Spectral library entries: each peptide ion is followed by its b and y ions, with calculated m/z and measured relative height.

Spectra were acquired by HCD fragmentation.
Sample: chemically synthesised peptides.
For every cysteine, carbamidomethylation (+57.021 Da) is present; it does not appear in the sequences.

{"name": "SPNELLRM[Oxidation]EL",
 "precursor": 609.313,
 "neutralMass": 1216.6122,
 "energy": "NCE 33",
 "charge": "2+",
 "mzs": [677.365, 1033.535, 790.449, 919.492, 564.281, 185.092, 565.797, 428.178, 810.447, 541.262, 299.135, 132.102, 543.766, 408.180, 957.482, 479.245, 405.727, 1086.525, 654.346, 1130.587],
 "intensities": [1000, 965, 874, 701, 655, 575, 552, 517, 207, 195, 161, 138, 103, 92, 92, 69, 57, 57, 46, 34],
 "ion": ["y(5)", "y(8)", "y(6)", "y(7)", "y(4)", "b(2)", "y(9)^2", "b(4)", "b(7)", "b(5)", "b(3)", "y(1)", "b(9)^2", "y(3)", "b(8)", "b(8)^2", "b(7)^2", "b(9)", "b(6)", "y(9)"]}

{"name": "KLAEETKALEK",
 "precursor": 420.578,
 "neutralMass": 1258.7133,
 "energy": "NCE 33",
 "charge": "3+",
 "mzs": [460.277, 147.113, 509.774, 818.462, 689.419, 276.155, 588.372, 389.239, 566.316, 947.504, 672.356, 345.213, 442.266, 474.256, 400.729, 1018.542, 800.451, 571.309, 313.223, 294.689, 409.735, 436.248, 242.186, 557.311, 871.488],
 "intensities": [1000, 609, 587, 456, 348, 326, 304, 283, 283, 283, 261, 217, 217, 217, 196, 196, 152, 130, 87, 65, 65, 65, 43, 43, 43],
 "ion": ["y(4)", "y(1)", "y(9)^2", "y(7)", "y(6)", "y(2)", "y(5)", "y(3)", "y(10)^2", "y(8)", "b(6)", "y(6)^2", "b(4)", "y(8)^2", "b(7)^2", "y(9)", "b(7)", "b(5)", "b(3)", "y(5)^2", "y(7)^2", "b(8)^2", "b(2)", "b(10)^2", "b(8)"]}

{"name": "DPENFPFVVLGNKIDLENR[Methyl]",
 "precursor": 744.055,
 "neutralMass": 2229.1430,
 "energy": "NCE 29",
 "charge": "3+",
 "mzs": [814.462, 887.996, 945.018, 603.241, 456.173, 1072.575, 213.087, 1009.539, 342.130, 773.415, 1185.659, 642.867, 660.331, 1015.553, 593.333, 692.401, 765.936, 303.178, 545.304, 536.791, 1284.727, 901.510, 451.259, 946.430, 1045.499, 432.220, 508.280, 1383.795],
 "intensities": [1000, 290, 260, 170, 160, 150, 140, 140, 130, 110, 100, 90, 90, 90, 70, 70, 70, 60, 60, 50, 50, 30, 20, 20, 20, 10, 10, 10],
 "ion": ["y(14)^2", "y(15)^2", "y(16)^2", "b(5)", "b(4)", "y(9)", "b(2)", "y(17)^2", "b(3)", "y(6)", "y(10)", "y(11)^2", "y(5)", "y(8)", "y(10)^2", "y(12)^2", "y(13)^2", "y(2)", "y(4)", "y(9)^2", "y(11)", "y(7)", "y(7)^2", "b(8)", "b(9)", "y(3)", "y(8)^2", "y(12)"]}